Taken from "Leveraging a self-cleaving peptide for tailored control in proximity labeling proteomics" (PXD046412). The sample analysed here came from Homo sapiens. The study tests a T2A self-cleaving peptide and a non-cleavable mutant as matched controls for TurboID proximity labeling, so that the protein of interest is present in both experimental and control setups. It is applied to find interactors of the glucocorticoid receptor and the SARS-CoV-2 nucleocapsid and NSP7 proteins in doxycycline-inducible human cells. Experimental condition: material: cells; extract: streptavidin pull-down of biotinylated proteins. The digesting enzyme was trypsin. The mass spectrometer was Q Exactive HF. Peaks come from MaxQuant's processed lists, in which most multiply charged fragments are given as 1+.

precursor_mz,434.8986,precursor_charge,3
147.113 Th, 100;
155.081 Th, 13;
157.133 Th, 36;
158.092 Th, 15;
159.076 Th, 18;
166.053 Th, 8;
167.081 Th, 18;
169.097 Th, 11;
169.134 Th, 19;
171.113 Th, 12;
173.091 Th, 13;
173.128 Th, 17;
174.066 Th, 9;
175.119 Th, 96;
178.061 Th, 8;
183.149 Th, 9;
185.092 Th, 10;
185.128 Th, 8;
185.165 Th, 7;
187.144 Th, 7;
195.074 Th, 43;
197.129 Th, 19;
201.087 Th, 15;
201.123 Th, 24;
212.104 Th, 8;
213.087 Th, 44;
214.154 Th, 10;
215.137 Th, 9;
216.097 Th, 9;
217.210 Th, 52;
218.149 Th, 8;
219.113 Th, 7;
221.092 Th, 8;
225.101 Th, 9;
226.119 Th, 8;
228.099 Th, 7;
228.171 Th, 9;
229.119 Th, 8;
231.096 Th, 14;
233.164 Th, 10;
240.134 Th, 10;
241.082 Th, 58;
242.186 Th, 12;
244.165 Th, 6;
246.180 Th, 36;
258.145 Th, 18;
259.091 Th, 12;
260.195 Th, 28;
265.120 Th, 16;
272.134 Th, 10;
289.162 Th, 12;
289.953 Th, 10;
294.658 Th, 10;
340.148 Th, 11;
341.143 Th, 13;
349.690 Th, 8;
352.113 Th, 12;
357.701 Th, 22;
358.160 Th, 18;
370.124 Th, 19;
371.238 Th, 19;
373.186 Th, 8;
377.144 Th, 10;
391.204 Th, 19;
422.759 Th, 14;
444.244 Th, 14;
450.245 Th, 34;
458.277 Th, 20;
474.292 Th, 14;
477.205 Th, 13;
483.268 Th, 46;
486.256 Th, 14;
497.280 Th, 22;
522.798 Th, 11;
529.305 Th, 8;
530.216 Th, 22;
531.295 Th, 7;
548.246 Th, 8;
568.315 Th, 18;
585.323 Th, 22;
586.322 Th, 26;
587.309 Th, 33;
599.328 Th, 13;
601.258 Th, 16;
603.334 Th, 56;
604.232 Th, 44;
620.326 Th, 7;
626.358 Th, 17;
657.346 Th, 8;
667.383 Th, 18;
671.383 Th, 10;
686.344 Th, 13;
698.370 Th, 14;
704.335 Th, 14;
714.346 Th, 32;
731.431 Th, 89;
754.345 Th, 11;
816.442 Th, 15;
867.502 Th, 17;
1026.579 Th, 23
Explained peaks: 147.113 y(1), 246.180 y(2), 173.128 y(3)++, 474.292 y(4), 603.334 y(5), 731.431 y(6), 422.759 y(7)++, 458.277 y(8)++, 522.798 y(9)++, 259.091 b(2), 228.171 y(2)-H2O, 585.323 y(5)-H2O, 357.701 y(6)-NH3++, 1026.579 y(9)-H2O, 241.082 b(2)-H2O, 370.124 b(3)-H2O, 231.096 a(2), 340.148 internal EEV-H2O, 358.160 internal EEV, 486.256 internal KEEV
First choice: EEEAIKEEVVK (99%)
Mods: none; Chemical formula: C56H95N13O22; Monoisotopic mass: 1301.6715 Da; Precursor mass error: +1.9 ppm; Bonds covered: 9 of 10; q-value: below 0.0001; Protein: Cell cycle and apoptosis regulator protein 2 (CCAR2, Q8N163); Species: Homo sapiens; Residues whose order the peaks leave open: none